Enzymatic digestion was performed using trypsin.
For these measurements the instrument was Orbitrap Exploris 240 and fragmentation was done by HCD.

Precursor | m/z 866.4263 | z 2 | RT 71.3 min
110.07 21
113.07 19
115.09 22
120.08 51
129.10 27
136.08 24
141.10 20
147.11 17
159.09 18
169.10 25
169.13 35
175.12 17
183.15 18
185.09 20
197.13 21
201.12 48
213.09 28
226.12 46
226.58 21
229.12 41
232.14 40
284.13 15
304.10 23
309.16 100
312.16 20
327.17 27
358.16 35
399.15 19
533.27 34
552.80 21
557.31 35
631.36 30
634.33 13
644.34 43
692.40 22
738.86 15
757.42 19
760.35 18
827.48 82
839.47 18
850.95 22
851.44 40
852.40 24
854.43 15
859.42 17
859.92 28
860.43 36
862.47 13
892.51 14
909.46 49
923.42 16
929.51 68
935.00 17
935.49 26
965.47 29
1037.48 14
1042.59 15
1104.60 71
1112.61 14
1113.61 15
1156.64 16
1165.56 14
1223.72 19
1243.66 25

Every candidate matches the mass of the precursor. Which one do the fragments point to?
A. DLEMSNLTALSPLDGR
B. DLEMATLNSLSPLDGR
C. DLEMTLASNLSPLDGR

Choice A (DLEMSNLTALSPLDGR). Totals of matched b and y ions: 11 for A, 8 for B and 8 for C.

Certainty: 0.90
Matched peaks: {"y1": 175.12, "a2": 201.12, "b2": 229.12, "y2": 232.14, "b3": 358.16, "y5": 557.31, "y6": 644.34, "y7": 757.42, "y9": 929.51, "y10": 1042.59, "y11": 1156.64, "y12": 1243.66}